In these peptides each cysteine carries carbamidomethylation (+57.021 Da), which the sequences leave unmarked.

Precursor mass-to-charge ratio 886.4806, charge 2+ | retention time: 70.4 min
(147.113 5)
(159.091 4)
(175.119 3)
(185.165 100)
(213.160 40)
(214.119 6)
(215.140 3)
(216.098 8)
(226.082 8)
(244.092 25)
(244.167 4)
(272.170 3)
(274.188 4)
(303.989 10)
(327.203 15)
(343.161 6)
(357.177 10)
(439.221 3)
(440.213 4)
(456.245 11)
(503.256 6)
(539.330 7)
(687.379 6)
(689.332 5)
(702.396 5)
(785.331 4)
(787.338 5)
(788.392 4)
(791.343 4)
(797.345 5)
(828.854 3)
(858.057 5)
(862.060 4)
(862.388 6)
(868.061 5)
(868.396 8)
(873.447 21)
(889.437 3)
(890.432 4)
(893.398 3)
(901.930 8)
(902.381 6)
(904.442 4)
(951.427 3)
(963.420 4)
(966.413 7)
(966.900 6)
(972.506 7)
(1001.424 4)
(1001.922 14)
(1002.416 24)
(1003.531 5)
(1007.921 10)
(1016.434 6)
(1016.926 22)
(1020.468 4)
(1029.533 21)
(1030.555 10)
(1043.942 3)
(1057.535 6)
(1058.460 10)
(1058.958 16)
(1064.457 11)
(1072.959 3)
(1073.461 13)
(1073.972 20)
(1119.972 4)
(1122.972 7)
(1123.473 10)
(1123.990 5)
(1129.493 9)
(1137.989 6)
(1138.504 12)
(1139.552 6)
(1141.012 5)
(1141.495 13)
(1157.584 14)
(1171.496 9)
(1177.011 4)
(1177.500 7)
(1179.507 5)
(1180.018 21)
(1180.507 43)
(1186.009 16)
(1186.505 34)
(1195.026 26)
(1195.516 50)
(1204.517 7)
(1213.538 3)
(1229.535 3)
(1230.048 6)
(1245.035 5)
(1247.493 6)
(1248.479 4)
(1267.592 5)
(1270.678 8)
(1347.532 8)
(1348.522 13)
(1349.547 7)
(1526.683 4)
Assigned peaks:
- 175.119: y1+ +R
- 272.170: y2+ +P
- 503.256: y5+ +GSS
- 687.379: y7+ +LA
- 873.447: y9+ +GE
- 972.506: y10+ +V
- 1029.533: y11+ +G
- 1157.584: y12+ +Q
- 1270.678: y13+ +L
- 213.160: b2+ +LV
- 185.165: a2+
- 214.119: GVG internal
- 216.098: AGS internal
- 343.161: GVGE internal
Possible identities:
1. LVTSTLQGVGELAGSSPR - 0.99
Calculated monoisotopic mass: 1770.9476 Da
Intensity explained: 24%
Cleavages seen: 10 of 17
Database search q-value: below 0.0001
Observed mass: 1770.947 Da
Order not shown by the fragments: L1-V2, T3-T5, G10-E11, L12-A13, G14-S16

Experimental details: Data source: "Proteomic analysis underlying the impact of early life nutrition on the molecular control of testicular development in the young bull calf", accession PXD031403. The analysed material came from Bos taurus. Conditions of this sample: material: testes parenchyma. Protease for the digest: trypsin. Instrument: Q Exactive, HCD.